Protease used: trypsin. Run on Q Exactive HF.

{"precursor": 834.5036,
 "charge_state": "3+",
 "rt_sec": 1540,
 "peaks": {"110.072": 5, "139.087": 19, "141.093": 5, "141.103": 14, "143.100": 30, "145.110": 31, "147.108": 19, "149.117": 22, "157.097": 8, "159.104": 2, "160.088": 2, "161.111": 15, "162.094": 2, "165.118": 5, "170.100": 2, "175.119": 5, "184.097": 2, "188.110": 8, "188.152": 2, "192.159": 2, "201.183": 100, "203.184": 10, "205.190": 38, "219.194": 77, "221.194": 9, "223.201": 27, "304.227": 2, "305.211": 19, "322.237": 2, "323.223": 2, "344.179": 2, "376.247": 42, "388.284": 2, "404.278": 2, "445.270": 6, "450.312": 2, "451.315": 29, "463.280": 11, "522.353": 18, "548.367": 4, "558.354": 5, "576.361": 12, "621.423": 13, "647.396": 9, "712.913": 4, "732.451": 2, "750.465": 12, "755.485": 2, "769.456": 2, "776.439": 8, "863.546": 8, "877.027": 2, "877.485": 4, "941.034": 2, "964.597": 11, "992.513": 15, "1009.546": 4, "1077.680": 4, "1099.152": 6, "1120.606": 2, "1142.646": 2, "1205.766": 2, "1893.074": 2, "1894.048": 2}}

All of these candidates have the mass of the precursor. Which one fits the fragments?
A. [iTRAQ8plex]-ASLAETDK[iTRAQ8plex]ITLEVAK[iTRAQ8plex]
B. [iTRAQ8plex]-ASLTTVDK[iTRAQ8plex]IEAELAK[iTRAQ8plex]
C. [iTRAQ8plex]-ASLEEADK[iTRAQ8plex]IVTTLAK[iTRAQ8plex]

A = [iTRAQ8plex]-ASLAETDK[iTRAQ8plex]ITLEVAK[iTRAQ8plex]. Tally of matched b and y ions: 18 for A, 6 for B and 5 for C.

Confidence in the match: very high, 99%
Peak labels:
451.315,y1
522.353,y2
621.423,y3
750.465,y4
863.546,y5
964.597,y6
1077.680,y7
755.485,y8^2+
376.247,b1
463.280,b2
576.361,b3
647.396,b4
776.439,b5
877.485,b6
992.513,b7
712.913,b8^2+
769.456,b9^2+
941.034,b12^2+
732.451,y4-H2O
445.270,b2-H2O
558.354,b3-H2O
548.367,a3
344.179,int. TLE
305.211,whole tag